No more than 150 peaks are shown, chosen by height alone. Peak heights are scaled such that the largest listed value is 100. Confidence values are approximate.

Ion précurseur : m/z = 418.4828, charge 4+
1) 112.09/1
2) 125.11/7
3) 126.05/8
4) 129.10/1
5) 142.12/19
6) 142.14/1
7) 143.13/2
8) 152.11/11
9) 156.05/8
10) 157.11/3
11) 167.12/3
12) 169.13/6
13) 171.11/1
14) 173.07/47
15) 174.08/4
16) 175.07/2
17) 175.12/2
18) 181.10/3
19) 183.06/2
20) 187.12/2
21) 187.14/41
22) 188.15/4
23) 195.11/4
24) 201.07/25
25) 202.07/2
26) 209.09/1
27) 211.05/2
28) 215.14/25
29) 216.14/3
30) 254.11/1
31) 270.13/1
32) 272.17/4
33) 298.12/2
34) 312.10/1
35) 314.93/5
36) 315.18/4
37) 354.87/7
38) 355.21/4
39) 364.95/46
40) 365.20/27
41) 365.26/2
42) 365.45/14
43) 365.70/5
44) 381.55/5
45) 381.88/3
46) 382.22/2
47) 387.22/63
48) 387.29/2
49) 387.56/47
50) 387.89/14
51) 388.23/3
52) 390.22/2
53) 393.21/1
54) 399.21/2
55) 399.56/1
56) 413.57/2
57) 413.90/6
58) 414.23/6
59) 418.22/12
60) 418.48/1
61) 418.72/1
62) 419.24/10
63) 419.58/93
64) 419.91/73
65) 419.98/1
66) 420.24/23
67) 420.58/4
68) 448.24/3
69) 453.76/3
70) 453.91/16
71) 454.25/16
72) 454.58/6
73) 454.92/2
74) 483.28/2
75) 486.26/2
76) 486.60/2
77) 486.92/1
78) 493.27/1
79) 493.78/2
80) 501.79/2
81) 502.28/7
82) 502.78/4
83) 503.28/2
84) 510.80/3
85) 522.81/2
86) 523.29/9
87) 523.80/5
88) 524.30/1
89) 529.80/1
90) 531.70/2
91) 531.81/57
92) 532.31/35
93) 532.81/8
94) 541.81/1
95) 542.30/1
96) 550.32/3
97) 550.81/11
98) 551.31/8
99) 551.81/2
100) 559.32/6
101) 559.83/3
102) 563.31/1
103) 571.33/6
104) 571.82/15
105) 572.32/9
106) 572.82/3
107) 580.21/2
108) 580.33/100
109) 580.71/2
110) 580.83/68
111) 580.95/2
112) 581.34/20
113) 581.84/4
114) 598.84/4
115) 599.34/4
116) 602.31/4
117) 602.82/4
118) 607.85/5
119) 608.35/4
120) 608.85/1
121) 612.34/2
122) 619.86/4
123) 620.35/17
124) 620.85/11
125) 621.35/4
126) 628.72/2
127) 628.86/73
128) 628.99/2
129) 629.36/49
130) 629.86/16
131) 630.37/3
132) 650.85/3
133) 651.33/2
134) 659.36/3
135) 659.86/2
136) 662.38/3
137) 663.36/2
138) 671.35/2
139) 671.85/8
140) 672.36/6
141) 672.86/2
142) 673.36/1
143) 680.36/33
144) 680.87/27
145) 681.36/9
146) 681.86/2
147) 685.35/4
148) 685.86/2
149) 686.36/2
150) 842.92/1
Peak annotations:
580.33 y9^2
628.86 y10^2
580.83 y9^2 13C
387.22 y9^3
531.81 y8^2
629.36 y10^2 13C
173.07 internal PC-CO
387.56 y9^3 13C
364.95 y12^4
187.14 a2
532.31 y8^2 13C
680.36 y11^2
680.87 y11^2 13C
365.20 y12^4 13C
201.07 internal PC
215.14 b2
581.34 y9^2 13C2
620.35 y10-NH3^2
453.91 y11^3
629.86 y10^2 13C2
454.25 y11^3 13C
571.82 y9-NH3^2
365.45 y12^4 13C2
387.89 y9^3 13C2
620.85 y10-NH3^2 13C
572.32 y9-NH3^2 13C
523.29 y8-NH3^2
681.36 y11^2 13C2
671.85 y11-NH3^2
532.81 y8^2 13C2
354.87 y8^3
454.58 y11^3 13C2
672.36 y11-NH3^2 13C
523.80 y8-NH3^2 13C
365.70 y12^4 13C3
188.15 a2 13C
355.21 y8^3 13C
621.35 y10-NH3^2 13C2
174.08 internal PC-CO 13C
272.17 y2
581.84 y9^2 13C3
195.11 internal PP
630.37 y10^2 13C3
388.23 y9^3 13C3
572.82 y9-NH3^2 13C2
216.14 b2 13C
662.38 y5
167.12 internal PP-CO
157.11 y1-H2O
681.86 y11^2 13C3
202.07 internal PC 13C
175.12 y1
298.12 internal PCP
454.92 y11^3 13C3
483.28 y7^2
672.86 y11-NH3^2 13C2
524.30 y8-NH3^2 13C2
673.36 y11-NH3^2 13C3
418.48 precursor^4
112.09 Imm-R-NH3
First choice: LTPCPPPFRPHRPR
Assignment confidence: high
Close rivals: none
Modified residues: none
Chemical formula: C76H119N25O16S
Theoretical neutral mass: 1669.8987 Da
Mass error: +2.0 ppm
Intensity explained: 68%
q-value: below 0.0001
Protein: Uncharacterized protein (Amuc_1456, B2UL05)
Location: 146-159
Protein's organism: Akkermansia muciniphila

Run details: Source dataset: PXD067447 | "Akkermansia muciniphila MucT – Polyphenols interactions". The sample material stems from Akkermansia muciniphila ATCC BAA-835. Cleavage enzyme: trypsin. Mass spectrometer: Orbitrap Exploris 480. Fragmentation method: HCD.